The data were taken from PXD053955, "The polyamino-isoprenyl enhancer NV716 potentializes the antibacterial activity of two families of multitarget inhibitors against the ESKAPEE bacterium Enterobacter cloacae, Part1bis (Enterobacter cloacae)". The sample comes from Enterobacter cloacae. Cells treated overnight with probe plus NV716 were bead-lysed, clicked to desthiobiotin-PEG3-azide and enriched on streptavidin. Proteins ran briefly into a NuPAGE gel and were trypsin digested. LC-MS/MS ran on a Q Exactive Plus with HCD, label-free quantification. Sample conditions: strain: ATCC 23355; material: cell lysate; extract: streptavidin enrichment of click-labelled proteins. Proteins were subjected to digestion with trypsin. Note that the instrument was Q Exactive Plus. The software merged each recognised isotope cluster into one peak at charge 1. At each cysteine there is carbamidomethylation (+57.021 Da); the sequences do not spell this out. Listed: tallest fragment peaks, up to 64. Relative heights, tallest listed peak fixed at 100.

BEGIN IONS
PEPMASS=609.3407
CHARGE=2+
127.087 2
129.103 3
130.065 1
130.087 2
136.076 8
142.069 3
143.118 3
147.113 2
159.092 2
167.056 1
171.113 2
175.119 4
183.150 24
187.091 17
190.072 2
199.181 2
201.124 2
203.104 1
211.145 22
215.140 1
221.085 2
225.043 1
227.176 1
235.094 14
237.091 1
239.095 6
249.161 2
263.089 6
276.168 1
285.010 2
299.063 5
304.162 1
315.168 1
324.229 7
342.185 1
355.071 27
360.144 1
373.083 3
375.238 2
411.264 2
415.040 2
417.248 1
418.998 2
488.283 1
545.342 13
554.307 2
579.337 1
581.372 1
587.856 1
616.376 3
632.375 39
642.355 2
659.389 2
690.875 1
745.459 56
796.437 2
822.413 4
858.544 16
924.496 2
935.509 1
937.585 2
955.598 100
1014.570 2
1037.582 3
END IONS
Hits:
  MMPLLSGIVTR, 99%
Precursor error: -0.3 ppm | Intensity explained: 72% | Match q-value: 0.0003 | Protein: Bifunctional glutamine synthetase adenylyltransferase/adenylyl-removing enzyme (glnE, A0ABD0BMD3) | Taxon: Enterobacter cloacae | Observed mass: 1216.667 Da
Peak identities:
- y9, 955.598
- y7, 745.459
- y6, 632.375
- internal-PL-CO, 183.150
- internal-PL, 211.145
- y8, 858.544
- a2, 235.094
- y5, 545.342
- internal-PLL, 324.229
- b2, 263.089
- y1, 175.119
- internal-GI-CO, 143.118
- y9-H2O, 937.585
- internal-GI, 171.113
- internal-LS, 201.124
- internal-PLLS, 411.264
- y3, 375.238
- internal-LL-CO, 199.181
- internal-MPL, 342.185
- b3, 360.144
- y2, 276.168
- internal-PLLSGI, 581.372
- internal-LL, 227.176